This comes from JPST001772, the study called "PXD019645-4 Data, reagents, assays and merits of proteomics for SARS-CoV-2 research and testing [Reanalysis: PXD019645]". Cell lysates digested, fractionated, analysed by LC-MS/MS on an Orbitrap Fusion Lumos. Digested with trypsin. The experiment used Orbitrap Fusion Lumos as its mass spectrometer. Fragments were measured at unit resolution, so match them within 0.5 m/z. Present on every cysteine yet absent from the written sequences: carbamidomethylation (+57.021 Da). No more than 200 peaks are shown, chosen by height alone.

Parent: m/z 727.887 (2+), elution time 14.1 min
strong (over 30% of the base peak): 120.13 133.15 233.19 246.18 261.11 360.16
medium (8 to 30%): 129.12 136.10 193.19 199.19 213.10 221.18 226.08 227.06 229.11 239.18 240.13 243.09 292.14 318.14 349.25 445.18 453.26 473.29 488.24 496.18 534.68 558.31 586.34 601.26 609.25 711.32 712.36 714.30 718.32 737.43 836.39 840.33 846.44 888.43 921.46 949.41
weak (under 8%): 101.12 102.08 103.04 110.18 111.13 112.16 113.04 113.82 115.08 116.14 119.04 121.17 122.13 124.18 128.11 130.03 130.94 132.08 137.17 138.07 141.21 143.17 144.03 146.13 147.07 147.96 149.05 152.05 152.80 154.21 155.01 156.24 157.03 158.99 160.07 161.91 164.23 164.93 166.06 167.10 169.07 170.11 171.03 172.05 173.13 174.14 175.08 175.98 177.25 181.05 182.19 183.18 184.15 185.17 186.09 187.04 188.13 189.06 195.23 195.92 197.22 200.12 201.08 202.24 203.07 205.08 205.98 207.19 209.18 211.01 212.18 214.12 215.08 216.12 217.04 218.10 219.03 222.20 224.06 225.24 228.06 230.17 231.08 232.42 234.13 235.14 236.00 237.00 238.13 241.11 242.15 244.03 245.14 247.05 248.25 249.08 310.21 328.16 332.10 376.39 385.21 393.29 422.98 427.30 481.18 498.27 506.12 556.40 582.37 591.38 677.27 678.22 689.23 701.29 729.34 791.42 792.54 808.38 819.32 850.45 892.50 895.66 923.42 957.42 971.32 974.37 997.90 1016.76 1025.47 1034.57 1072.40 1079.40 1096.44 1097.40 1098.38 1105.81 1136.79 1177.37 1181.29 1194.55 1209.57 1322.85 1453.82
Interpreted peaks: y(1) at 133.15 | y(2) at 246.18 | y(4) at 506.12 | y(6) at 718.32 | y(7) at 846.44 | b(2) at 261.11 | b(3) at 318.14 | b(4) at 481.18 | b(5) at 609.25 | b(6) at 737.43 | b(8) at 949.41 | b(10) at 1209.57 | y(2)-NH3 at 229.11 | y(4)-H2O at 488.24 | y(6)-NH3 at 701.29 | b(2)-H2O at 243.09 | b(5)-H2O at 591.38 | b(6)-H2O^2 at 360.16 | a(2) at 233.19 | a(4) at 453.26 | a(8) at 921.46 | Imm-F at 120.13 | Imm-Y at 136.10
Potential peptides: {"LFGYQKPDFLLN": "confident, 99%"}
Modified residues: none; Formula: C71H103N15O18; Bond coverage: 8 of 11; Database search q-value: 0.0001; Measured neutral mass: 1453.759 Da; Residues whose order the peaks leave open: L1-F2, P7-D8, F9-L10